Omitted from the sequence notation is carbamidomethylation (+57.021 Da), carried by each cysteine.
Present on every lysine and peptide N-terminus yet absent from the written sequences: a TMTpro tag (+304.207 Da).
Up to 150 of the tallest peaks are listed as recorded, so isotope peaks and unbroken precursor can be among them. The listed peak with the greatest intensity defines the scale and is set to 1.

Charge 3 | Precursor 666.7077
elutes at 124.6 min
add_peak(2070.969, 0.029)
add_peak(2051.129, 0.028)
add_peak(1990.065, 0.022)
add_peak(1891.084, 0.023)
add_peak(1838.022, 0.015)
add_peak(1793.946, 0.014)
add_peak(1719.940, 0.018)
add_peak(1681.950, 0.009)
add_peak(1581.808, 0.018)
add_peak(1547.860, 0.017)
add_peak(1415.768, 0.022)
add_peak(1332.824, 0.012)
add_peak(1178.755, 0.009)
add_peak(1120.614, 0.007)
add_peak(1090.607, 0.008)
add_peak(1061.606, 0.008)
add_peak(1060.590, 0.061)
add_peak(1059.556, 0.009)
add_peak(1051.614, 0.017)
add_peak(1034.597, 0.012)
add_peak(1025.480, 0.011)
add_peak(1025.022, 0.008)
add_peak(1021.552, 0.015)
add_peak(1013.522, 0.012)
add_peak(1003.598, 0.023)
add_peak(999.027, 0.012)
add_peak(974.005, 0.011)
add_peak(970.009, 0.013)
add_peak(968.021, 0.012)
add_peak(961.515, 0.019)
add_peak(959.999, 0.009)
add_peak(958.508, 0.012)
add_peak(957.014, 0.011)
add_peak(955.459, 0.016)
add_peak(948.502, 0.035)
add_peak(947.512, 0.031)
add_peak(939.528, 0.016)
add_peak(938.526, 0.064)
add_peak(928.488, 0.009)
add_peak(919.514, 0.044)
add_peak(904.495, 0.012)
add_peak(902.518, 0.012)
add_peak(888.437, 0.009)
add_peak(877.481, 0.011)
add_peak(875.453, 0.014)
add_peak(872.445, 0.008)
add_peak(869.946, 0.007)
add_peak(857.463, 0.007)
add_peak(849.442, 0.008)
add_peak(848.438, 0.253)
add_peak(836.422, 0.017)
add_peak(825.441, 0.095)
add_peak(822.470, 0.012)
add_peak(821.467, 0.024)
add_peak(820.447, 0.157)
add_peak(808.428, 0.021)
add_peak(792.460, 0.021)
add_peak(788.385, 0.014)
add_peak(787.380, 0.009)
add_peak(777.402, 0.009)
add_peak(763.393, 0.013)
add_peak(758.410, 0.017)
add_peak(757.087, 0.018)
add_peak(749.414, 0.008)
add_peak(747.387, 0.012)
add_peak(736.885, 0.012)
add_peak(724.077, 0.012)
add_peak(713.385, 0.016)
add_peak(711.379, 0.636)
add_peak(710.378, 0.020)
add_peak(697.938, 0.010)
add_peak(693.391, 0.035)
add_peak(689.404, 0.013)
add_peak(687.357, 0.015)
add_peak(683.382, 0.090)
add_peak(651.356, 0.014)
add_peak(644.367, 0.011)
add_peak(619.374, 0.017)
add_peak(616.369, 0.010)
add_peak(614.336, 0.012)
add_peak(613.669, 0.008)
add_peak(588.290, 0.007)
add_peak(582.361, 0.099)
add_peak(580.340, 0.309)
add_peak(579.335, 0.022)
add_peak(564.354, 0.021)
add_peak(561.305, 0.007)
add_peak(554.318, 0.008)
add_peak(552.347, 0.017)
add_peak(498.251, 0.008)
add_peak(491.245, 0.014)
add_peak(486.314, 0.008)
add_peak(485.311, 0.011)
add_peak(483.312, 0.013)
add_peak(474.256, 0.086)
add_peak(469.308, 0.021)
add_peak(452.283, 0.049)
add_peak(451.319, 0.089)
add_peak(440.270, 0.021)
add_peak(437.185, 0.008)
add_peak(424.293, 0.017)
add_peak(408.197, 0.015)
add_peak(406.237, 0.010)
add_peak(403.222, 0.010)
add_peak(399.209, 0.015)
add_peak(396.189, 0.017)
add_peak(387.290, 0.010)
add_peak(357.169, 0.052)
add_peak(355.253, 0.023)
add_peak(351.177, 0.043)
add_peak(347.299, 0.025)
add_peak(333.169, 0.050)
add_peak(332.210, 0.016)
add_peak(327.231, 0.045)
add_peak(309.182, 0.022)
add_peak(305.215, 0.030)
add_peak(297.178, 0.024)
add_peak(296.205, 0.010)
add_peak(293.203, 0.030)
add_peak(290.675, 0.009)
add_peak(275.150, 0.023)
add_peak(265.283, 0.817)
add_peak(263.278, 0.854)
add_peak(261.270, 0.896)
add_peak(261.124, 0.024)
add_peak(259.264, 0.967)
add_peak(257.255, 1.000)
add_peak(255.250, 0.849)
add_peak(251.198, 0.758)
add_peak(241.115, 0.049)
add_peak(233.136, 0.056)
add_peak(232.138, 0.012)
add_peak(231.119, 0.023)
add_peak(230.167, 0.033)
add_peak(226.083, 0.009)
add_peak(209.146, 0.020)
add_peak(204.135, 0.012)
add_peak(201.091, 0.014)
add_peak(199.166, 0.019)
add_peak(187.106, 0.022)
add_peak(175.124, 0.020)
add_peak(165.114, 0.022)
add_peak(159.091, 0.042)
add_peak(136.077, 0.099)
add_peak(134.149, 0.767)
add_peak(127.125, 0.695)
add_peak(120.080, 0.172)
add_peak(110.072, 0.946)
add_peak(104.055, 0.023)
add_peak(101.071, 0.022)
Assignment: FQMHVLLNEMK - very strong
Mods: only the fixed ones
Monoisotopic mass: 1997.1088 Da
Error: -3.7 ppm
Share of listed intensity explained: 37%
Bonds covered: 10 of 10
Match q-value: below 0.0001
Stretches of unproven order: none
Labelled peaks:
| m/z | ion |
|---|---|
| 101.071 | imm. Q |
| 104.055 | imm. M |
| 110.072 | imm. H |
| 120.080 | imm. F |
| 127.125 | reporter |
| 134.149 | reporter |
| 305.215 | whole tag |
| 451.319 | y1 |
| 452.283 | b1 |
| 474.256 | b5^2 |
| 552.347 | a2 |
| 580.340 | b2 |
| 582.361 | y2 |
| 644.367 | b8^2 |
| 683.382 | a3 |
| 693.391 | y3-18 |
| 711.379 | b3 |
| 820.447 | a4 |
| 825.441 | y4 |
| 848.438 | b4 |
| 849.442 | b4 M+1 |
| 919.514 | a5 |
| 938.526 | y5 |
| 939.528 | y5 M+1 |
| 947.512 | b5 |
| 1051.614 | y6 |
| 1060.590 | b6 |

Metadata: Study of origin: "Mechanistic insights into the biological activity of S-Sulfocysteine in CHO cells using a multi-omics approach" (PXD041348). Material from Cricetulus griseus was analysed. Sample details: run type: fraction series; strain: CHO-K1 GS; material: cells; extract: tryptic peptides, high pH reversed-phase fraction; fraction: fraction 4. The sample was digested using trypsin. Note that the instrument was timsTOF Pro.